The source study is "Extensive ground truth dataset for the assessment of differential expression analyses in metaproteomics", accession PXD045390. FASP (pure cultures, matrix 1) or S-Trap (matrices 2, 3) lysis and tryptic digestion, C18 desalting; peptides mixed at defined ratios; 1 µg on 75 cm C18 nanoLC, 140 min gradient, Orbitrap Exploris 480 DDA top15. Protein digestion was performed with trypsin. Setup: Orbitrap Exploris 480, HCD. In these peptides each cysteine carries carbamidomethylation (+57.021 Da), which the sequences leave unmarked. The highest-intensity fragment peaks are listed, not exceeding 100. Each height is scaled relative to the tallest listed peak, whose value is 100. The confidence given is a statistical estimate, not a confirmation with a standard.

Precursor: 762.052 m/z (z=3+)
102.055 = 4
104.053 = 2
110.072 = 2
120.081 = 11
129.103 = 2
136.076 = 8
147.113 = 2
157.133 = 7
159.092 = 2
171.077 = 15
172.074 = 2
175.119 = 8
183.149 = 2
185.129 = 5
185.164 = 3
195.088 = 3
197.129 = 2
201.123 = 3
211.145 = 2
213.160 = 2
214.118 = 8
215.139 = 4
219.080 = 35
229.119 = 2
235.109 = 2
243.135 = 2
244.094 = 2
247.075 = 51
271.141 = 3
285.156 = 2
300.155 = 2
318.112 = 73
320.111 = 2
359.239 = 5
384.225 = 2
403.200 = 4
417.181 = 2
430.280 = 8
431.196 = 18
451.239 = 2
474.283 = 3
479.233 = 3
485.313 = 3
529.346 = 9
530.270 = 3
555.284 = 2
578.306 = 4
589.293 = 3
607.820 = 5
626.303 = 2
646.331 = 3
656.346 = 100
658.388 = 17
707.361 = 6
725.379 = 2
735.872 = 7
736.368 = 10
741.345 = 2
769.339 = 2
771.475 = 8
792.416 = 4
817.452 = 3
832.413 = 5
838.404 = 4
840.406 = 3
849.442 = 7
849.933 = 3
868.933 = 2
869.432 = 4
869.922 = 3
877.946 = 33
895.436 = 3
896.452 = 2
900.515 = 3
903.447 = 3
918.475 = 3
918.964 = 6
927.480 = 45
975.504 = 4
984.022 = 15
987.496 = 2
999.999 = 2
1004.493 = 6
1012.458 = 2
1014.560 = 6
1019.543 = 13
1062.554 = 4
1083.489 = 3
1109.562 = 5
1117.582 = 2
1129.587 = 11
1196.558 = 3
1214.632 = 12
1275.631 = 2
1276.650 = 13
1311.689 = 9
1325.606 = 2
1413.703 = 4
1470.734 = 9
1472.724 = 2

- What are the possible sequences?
  DMAIVGNIGHFDNEIEVAALR
Confidence: 99%

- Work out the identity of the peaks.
  y18+++: 656.35
b3: 318.11
b2: 247.08
y17++: 927.48
a2: 219.08
y16++: 877.95
b4: 431.20
y6: 658.39
y18++: 984.02
y11: 1276.65
y19++: 1019.54
immonium F: 120.08
y10: 1129.59
y13++ 13C: 736.37
y5: 529.35
y13: 1470.73
y1: 175.12
y4: 430.28
y7: 771.48
internal-AI-CO: 157.13
y13++: 735.87
y15++: 849.44
y17-NH3++: 918.96
y9: 1014.56
y12++: 707.36
internal-AI: 185.13
y3: 359.24
a4: 403.20
y16-NH3++: 869.43
y18-NH3++: 975.50
immonium E: 102.06
internal-EI-CO: 215.14
y14++: 792.42
y12: 1413.70
internal-VGN: 271.14
y17-H2O++: 918.48
internal-EV-CO: 201.12
internal-IV-CO: 185.16
b5: 530.27
internal-GH: 195.09
y8: 900.52
immonium M: 104.05
internal-GNI: 285.16
immonium H: 110.07
internal-EI: 243.14
internal-GN: 172.07
internal-IV: 213.16
internal-IVGN: 384.23
internal-EV: 229.12
internal-EVA: 300.16
y16-H2O++: 868.93
internal-NE: 244.09
Looks chimeric with: VNPPITAWGDLWR [z=2] - b2 214.12, y3 474.28, y5 646.33, y6 832.41, y7 903.45, y8 1004.49, y9 1117.58, y10 1214.63, y11 1311.69